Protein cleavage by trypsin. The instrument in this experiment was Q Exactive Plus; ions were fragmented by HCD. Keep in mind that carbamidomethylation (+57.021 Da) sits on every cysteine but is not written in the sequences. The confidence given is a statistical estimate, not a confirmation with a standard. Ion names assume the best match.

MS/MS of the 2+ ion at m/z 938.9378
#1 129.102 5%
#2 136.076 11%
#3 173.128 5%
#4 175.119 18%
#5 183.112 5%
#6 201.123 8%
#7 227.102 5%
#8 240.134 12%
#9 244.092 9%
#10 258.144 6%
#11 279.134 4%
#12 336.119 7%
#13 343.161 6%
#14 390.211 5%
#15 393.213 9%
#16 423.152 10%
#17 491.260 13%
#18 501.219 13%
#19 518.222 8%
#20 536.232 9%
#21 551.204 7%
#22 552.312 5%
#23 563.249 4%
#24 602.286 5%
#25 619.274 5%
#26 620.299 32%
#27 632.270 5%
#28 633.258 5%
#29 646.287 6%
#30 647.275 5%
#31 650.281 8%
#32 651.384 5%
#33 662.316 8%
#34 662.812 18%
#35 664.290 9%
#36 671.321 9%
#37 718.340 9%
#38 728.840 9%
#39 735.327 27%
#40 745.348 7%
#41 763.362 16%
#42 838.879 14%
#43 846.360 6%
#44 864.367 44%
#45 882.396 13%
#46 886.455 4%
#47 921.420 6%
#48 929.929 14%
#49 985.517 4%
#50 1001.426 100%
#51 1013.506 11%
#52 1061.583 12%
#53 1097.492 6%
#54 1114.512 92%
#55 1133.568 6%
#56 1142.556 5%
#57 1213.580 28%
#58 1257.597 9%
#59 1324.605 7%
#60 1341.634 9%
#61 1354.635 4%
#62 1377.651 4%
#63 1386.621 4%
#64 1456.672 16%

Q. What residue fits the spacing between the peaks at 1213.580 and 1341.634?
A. A difference of 128.054 is observed; it matches glutamine (Q), residue mass 128.059.

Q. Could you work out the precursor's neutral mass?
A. Taking the proton mass 1.00728 off the m/z and then multiplying by 2 gives 1875.861 Da.

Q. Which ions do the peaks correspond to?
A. [(175.119, "y1 +R"), (390.211, "y3 +TN"), (491.260, "y4 +T"), (620.299, "y5 +E"), (735.327, "y6 +D"), (864.367, "y7 +E"), (1001.426, "y8 +H"), (501.219, "y8^2"), (1114.512, "y9 +L"), (1213.580, "y10 +V"), (1341.634, "y11 +Q"), (671.321, "y11^2"), (1456.672, "y12 +D"), (728.840, "y12^2"), (838.879, "y14^2 +GY"), (882.396, "y15^2 +S"), (201.123, "b2 +LS"), (258.144, "b3 +G"), (536.232, "b5 +YD"), (664.290, "b6 +Q"), (763.362, "b7 +V"), (1013.506, "b9 +LH"), (1142.556, "b10 +E"), (1386.621, "b12 +DE"), (602.286, "y5-H2O"), (846.360, "y7-H2O"), (1097.492, "y9-NH3"), (1324.605, "y11-NH3"), (662.316, "y11-H2O^2"), (662.812, "y11-NH3^2"), (183.112, "b2-H2O"), (240.134, "b3-H2O"), (518.222, "b5-H2O"), (646.287, "b6-H2O"), (647.275, "b6-NH3"), (745.348, "b7-H2O"), (173.128, "a2"), (929.929, "p-H2O^2"), (244.092, "internal DQ"), (336.119, "internal GYD"), (343.161, "internal DQV"), (423.152, "internal SGYD"), (136.076, "imm(Y)")]

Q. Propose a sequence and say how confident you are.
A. LSGYDQVLHEDETTNR
How sure: near certain, 99%

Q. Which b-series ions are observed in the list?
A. b2, b3, b5, b6, b7, b9, b10 and b12.

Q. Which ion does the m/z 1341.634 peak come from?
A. m/z 1341.634 is y11: the last 11 residues (QVLHEDETTNR), charge 1+.

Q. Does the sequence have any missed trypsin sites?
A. No, none.

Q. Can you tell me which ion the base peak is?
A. Peak m/z 1001.426 -> y8: the last 8 residues (HEDETTNR), charge 1+.